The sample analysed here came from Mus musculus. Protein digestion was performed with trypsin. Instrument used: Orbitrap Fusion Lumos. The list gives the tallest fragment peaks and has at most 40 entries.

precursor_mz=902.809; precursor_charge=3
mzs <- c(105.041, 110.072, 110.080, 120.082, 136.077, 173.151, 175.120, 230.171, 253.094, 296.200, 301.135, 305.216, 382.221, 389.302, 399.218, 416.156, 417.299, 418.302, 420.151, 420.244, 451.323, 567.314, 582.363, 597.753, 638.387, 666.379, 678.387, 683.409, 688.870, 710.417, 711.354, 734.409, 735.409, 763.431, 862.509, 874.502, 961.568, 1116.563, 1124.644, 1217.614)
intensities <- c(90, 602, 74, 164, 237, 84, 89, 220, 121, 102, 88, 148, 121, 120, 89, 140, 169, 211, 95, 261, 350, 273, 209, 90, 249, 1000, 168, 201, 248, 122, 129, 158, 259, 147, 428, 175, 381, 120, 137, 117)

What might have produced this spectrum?
[TMTpro]-DFVPVVYHDLTC[Carbamidomethyl]C[Carbamidomethyl]LTMK[TMTpro] - 0.99

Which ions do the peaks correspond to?
666.379 → b3
110.072 → imm(H)
862.509 → b5
961.568 → b6
451.323 → y1
567.314 → b2
420.244 → b1
638.387 → a3
688.870 → b9^2
136.077 → imm(Y)
582.363 → y2
683.409 → y3
120.082 → imm(F)
305.216 → whole tag
763.431 → b4
416.156 → internal YHD
1124.644 → b7
711.354 → internal PVVYHD
253.094 → internal HD
1116.563 → y6
1217.614 → y7
296.200 → internal VPV

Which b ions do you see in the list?
b1, b2, b3, b4, b5, b6, b7 and b9.

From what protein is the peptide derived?
Glycerophosphocholine phosphodiesterase GPCPD1 (Gpcpd1, Q8C0L9), residues 369 to 385.

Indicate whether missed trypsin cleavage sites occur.
No site was missed.